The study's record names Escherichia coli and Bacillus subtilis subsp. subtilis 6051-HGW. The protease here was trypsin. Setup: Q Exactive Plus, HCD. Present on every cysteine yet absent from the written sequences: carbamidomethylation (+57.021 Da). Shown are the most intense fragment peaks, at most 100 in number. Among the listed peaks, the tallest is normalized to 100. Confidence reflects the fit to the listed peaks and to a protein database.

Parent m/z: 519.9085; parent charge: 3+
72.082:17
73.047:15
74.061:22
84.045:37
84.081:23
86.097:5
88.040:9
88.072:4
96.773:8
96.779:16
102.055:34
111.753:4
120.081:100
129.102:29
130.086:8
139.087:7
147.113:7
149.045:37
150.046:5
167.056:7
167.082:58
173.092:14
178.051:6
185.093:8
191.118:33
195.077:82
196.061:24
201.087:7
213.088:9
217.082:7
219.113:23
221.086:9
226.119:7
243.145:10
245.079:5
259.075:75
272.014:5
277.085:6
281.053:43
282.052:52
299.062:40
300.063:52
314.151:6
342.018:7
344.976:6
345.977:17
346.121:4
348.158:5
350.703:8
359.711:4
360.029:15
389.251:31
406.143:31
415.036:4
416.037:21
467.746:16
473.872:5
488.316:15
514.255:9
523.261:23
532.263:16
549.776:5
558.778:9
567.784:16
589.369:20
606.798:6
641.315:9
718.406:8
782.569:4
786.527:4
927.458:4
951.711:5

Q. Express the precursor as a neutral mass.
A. Computed: 1556.704 Da. Method: (m/z − 1.00728) × 3.

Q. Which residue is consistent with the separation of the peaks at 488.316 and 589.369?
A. The spacing comes out at 101.053. That corresponds to threonine (T), residue mass 101.048.

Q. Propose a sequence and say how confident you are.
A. EM(ox)FAETDETVNKK
Reliability: very strong
Other possibilities: nothing close

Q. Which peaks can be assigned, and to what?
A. 72.082 (V immonium) | 74.061 (y1²⁺) | 84.045 (E-H2O immonium) | 84.081 (K-NH3 immonium) | 88.040 (D immonium) | 102.055 (a1) | 120.081 (F immonium) | 129.102 (y1-H2O) | 130.086 (y1-NH3) | 147.113 (y1) | 213.088 (b2-CH4SO) | 259.075 (b2-H2O) | 277.085 (b2) | 348.158 (internal-FAE) | 350.703 (y6-H2O²⁺) | 359.711 (y6²⁺) | 389.251 (y3) | 406.143 (b3-H2O) | 467.746 (y8²⁺) | 488.316 (y4) | 523.261 (y9-H2O²⁺) | 532.263 (y9²⁺) | 558.778 (y10-H2O²⁺) | 567.784 (y10²⁺) | 589.369 (y5) | 641.315 (y11²⁺) | 718.406 (y6)